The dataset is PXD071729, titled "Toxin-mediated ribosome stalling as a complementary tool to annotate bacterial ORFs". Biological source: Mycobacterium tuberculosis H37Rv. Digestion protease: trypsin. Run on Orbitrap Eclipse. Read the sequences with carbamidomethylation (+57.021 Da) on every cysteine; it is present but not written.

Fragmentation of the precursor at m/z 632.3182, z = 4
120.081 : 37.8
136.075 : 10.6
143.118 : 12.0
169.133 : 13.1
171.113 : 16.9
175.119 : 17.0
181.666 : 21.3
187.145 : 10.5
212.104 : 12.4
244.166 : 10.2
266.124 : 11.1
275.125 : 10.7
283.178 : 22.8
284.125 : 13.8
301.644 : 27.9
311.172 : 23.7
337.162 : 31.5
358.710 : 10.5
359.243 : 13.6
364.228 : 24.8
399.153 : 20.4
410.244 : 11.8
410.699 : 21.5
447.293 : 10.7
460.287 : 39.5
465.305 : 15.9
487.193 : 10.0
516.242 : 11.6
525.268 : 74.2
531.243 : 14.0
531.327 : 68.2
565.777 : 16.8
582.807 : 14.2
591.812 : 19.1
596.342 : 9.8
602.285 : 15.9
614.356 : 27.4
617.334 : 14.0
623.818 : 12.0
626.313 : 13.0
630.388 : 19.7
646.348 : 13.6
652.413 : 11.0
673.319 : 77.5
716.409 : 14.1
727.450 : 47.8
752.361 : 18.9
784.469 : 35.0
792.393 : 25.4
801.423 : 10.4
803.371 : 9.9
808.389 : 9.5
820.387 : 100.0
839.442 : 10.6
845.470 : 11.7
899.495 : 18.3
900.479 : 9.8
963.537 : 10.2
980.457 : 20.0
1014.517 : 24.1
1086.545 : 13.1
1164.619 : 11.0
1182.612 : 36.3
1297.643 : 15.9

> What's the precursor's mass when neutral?
Take the m/z, subtract 1.00728, multiply what remains by 4, and you get 2525.244 Da.

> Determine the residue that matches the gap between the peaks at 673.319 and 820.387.
Peak-to-peak difference 147.068; matches phenylalanine (F), residue mass 147.068.

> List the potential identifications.
#1 HHAGQAAFPGGVVDPADDGPVATALR (confidence 0.99)

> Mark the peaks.
imm F at 120.081 | int. VA-CO at 143.118 | int. VA at 171.113 | y1 at 175.119 | int. PGG at 212.104 | b5^2 at 266.124 | b2 at 275.125 | int. DPA at 284.125 | b6^2 at 301.644 | int. PGGV at 311.172 | b7^2 at 337.162 | y3 at 359.243 | y7^2 at 364.228 | int. DPAD at 399.153 | b8^2 at 410.699 | y4 at 460.287 | b11^2 at 516.242 | int. PGGVVD at 525.268 | b5 at 531.243 | y5 at 531.327 | b12^2 at 565.777 | y12-H2O^2 at 582.807 | y12^2 at 591.812 | b6 at 602.285 | y6 at 630.388 | b7 at 673.319 | y7 at 727.450 | y8 at 784.469 | a8 at 792.393 | b8-NH3 at 803.371 | b8 at 820.387 | y9 at 899.495 | y10 at 1014.517 | y12-H2O at 1164.619 | y12 at 1182.612 | y13 at 1297.643

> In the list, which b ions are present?
b2, b5, b6, b7, b8, b11 and b12.

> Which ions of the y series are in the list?
y1, y3, y4, y5, y6, y7, y8, y9, y10, y12 and y13.